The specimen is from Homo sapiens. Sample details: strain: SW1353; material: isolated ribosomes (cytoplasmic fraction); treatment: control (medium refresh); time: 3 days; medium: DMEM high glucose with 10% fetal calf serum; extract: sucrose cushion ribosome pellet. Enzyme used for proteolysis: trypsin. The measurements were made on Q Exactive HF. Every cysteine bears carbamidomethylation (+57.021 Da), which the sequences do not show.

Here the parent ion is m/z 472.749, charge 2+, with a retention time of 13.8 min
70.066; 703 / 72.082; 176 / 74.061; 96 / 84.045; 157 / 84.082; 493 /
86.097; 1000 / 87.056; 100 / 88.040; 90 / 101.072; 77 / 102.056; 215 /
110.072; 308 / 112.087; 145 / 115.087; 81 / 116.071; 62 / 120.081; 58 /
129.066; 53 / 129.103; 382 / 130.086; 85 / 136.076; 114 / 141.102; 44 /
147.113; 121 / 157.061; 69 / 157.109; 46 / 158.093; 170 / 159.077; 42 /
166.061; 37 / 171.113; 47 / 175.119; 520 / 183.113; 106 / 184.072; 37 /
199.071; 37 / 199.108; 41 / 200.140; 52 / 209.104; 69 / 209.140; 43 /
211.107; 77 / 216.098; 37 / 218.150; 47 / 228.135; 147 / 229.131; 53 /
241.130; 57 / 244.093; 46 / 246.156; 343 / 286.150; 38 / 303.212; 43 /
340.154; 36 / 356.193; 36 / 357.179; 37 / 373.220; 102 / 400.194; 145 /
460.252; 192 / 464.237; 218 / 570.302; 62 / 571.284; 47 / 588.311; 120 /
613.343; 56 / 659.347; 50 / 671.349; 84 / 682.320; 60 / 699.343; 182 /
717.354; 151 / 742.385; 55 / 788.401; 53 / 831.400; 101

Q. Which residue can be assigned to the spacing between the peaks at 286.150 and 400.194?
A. The gap equals 114.044 and corresponds to asparagine (N), which has a residue mass of 114.043.

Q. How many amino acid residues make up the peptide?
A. A total of 8 residues.

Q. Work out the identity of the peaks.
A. 84.045 is Imm-E-H2O, 86.097 is Imm-L/I, 87.056 is Imm-N, 102.056 is Imm-E, 112.087 is Imm-R-NH3, 157.109 is y1-H2O, 158.093 is y1-NH3, 175.119 is y1, 229.131 is y2-NH3, 246.156 is y2, 286.150 is b2, 400.194 is b3, 464.237 is precursor-NH3++, 570.302 is b5, 659.347 is y6, 671.349 is a6, 682.320 is b6-NH3, 699.343 is b6, 788.401 is y7

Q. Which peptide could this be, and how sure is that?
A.
  RENGLEAR: 95%
Likely also present: LNEQSPTR (2+), giving 228.135 is b2, 357.179 is b3, 373.220 is y3, 460.252 is y4, 588.311 is y5, 717.354 is y6, 831.400 is y7